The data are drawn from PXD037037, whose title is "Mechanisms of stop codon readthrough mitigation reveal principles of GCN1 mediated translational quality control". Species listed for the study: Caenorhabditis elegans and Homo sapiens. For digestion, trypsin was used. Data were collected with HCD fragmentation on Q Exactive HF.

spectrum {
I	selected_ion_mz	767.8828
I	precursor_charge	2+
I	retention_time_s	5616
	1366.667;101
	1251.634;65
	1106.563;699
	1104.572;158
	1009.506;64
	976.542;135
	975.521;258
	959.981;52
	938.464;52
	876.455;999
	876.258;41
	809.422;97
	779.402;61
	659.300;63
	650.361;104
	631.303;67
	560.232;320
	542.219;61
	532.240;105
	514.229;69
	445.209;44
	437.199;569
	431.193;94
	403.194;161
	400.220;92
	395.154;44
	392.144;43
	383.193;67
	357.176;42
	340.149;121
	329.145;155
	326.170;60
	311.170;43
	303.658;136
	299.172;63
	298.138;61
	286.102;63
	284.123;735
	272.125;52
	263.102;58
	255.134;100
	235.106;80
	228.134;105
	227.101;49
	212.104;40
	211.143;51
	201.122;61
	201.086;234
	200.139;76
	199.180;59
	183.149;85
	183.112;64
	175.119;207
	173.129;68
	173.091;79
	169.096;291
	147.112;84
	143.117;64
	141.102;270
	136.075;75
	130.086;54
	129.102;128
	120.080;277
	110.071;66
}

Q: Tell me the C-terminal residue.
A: The residue is arginine (R).

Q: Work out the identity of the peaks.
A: 876.455 = y_7; 284.123 = b_3; 560.232 = b_5; 169.096 = b_2; 120.080 = F immonium; 141.102 = a_2; 975.521 = y_8; 175.119 = y_1; 403.194 = a_4; 1104.572 = y_9; 228.134 = int LN; 532.240 = a_5; 650.361 = y_5; 1366.667 = y_11; 431.193 = b_4; 235.106 = int DF-CO; 200.139 = int LN-CO; 631.303 = a_6; 1251.634 = y_10; 659.300 = b_6; 779.402 = y_6; 542.219 = b_5-H2O; 326.170 = int EVP; 263.102 = int DF; 227.101 = int PE; 392.144 = int DFE

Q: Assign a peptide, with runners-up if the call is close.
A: PADFEVPETFLNR
How sure: high, 99%
Could also be: nothing close

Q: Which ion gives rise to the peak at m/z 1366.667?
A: m/z: 1366.667 | Ion: y_11 | Description: the last 11 residues (DFEVPETFLNR), charge 1+

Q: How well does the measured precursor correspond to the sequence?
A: Calc. m/z 767.8805, error +3.1 ppm.